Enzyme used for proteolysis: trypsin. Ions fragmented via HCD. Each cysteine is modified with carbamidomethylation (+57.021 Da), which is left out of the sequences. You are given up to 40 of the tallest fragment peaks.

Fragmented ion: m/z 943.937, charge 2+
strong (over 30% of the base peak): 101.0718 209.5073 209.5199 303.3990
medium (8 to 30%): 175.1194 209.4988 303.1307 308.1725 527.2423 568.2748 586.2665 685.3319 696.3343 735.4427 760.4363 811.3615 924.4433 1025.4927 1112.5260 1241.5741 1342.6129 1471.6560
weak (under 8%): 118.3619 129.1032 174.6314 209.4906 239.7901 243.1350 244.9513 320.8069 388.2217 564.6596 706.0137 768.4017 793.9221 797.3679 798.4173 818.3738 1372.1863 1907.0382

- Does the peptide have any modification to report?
  No, nothing to report.

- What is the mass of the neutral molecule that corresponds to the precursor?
  The m/z less the proton mass (1.00728), all multiplied by 2, is 1885.859 Da.

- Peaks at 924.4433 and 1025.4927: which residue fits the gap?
  Here the gap is 101.0494, a match for threonine (T) with its residue mass of 101.0477.

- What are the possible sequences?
  SSQIETESTLDGATYER
Estimated confidence: 99%
Close rivals: none

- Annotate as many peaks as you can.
  y1+ at 175.12, y4+ at 568.27, y6+ at 696.33, y7+ at 811.36, y8+ at 924.44, y9+ at 1025.49, y10+ at 1112.53, y11+ at 1241.57, y12+ at 1342.61, y13+ at 1471.66, b3+ at 303.13, b5-H2O+ at 527.24, immonium Q at 101.07

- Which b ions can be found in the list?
  b3.

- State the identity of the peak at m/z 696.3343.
  m/z 696.3343 represents y6+, namely the last 6 residues (GATYER), charge 1+.

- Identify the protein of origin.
  Frataxin homolog, mitochondrial (fh, Q9W385), residues 59 to 75.

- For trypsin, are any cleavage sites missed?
  Zero missed sites.